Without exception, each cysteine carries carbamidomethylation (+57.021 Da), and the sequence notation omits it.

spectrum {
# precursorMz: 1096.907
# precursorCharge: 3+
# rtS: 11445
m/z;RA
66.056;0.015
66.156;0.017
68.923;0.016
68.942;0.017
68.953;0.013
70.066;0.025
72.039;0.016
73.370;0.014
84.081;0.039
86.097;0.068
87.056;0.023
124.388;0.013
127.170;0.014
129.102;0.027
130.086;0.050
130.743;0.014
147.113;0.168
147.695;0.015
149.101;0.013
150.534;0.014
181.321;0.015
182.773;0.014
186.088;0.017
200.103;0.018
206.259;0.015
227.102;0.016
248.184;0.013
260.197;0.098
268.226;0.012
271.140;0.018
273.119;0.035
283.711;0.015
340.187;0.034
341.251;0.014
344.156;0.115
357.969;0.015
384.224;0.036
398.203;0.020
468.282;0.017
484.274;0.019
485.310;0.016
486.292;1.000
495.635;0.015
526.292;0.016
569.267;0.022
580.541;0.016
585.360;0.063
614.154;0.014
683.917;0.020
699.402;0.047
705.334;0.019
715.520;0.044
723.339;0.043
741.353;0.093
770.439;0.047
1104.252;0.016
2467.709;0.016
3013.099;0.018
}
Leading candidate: SANAPQTAPSEIEQQIAQALLDLEANVPELK - good, 90%
Mods: none | Backbone bonds with an ion: 10 of 30 | Protein match: 40S ribosomal protein S7 (CNAG_04445, J9VZI7) | Position in protein: 11-41
Ions assigned: 70.07 imm P, 84.08 imm K-NH3, 86.10 imm L/I, 87.06 imm N, 129.10 y(1)-H2O, 130.09 y(1)-NH3, 147.11 y(1), 186.09 int AN, 200.10 int AQ, 227.10 int PE, 260.20 y(2), 271.14 int AQA, 273.12 b(3), 340.19 int PEL, 344.16 b(4), 384.22 int IAQA, 398.20 int APQT, 468.28 y(4)-H2O, 486.29 y(4), 569.27 b(6), 585.36 y(5), 699.40 y(6), 723.34 b(8)-H2O, 741.35 b(8), 770.44 y(7)

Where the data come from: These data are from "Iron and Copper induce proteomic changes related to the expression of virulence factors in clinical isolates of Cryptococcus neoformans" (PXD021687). This one is from Cryptococcus neoformans VNI. The study asks how combined iron and copper exposure changes the cytoplasmic proteome of two clinical isolates of Cryptococcus neoformans var. grubii VNI with high and low pathogenicity. Each isolate was grown in minimal medium with or without 50 µM iron plus 500 µM copper, in four biological replicates, and the conditions were compared by label-free quantitative proteomics. Experimental condition: strain: clinical isolate 2807 (VNI); material: cytoplasmic protein extract of yeast cells; medium: minimal medium. The proteins were cleaved with trypsin. Instrument used: Q Exactive HF.